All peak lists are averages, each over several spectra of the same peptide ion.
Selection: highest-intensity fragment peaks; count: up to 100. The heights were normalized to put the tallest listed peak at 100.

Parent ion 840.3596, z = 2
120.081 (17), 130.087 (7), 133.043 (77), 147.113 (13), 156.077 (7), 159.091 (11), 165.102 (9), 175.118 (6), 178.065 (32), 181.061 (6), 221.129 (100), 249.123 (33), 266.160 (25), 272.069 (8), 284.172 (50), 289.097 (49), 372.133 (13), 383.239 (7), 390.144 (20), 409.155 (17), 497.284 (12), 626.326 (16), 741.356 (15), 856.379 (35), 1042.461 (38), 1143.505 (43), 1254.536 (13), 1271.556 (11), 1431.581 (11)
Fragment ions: 120.081 -> immonium F; 130.087 -> y1-NH3; 133.043 -> immonium C(cam); 147.113 -> y1; 159.091 -> immonium W; 221.129 -> a2; 249.123 -> b2; 266.160 -> y2-H2O; 284.172 -> y2; 289.097 -> C[Carbamidomethyl]Q internal; 372.133 -> C[Carbamidomethyl]QT-H2O internal; 383.239 -> y3; 390.144 -> C[Carbamidomethyl]QT internal; 409.155 -> b3; 497.284 -> y4; 626.326 -> y5; 741.356 -> y6; 856.379 -> y7; 1042.461 -> y8; 1143.505 -> y9; 1254.536 -> y10-NH3; 1271.556 -> y10; 1431.581 -> y11
Likeliest peptide: TFC[Carbamidomethyl]QTWDDENVHK
Match probability: 99%
Intensity explained: 90% | Cleavages seen: 11 of 12 | Residues whose order the peaks leave open: T1-F2

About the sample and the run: The biological material was derived from Escherichia coli. Ion dissociation was performed by HCD.